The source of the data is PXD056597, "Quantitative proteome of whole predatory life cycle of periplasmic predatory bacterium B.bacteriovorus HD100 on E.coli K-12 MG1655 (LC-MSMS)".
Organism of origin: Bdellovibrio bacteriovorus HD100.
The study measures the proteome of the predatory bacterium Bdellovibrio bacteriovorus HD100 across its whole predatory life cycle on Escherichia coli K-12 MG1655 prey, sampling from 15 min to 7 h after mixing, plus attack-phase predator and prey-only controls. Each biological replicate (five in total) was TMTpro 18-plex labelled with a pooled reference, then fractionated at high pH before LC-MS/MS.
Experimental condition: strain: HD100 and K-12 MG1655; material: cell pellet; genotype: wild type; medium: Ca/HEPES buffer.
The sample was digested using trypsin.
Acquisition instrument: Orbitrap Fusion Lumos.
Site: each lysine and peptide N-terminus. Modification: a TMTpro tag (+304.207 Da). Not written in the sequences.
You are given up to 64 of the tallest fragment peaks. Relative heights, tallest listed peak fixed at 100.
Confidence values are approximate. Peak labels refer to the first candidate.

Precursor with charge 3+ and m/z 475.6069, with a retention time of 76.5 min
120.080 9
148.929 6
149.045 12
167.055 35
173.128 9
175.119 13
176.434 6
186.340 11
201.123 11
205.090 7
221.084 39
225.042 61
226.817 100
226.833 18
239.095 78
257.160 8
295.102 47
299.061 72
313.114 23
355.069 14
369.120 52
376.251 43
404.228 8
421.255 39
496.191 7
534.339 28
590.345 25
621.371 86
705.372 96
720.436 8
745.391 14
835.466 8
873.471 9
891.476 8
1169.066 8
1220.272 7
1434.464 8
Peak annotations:
  120.080 Imm-F
  175.119 y1
  257.160 y2-NH3
  376.251 b1
  404.228 y3-NH3
  421.255 y3
  534.339 y4
  590.345 b3
  621.371 y5
  705.372 b4
  720.436 y6
  835.466 y7
  891.476 b6
Proposed sequence: AVDDVSLFVR [99%]
Molecular formula: C58[13C]7H106N14[15N]2O19 | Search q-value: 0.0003 | Residues whose order the peaks leave open: V2-D3, F8-V9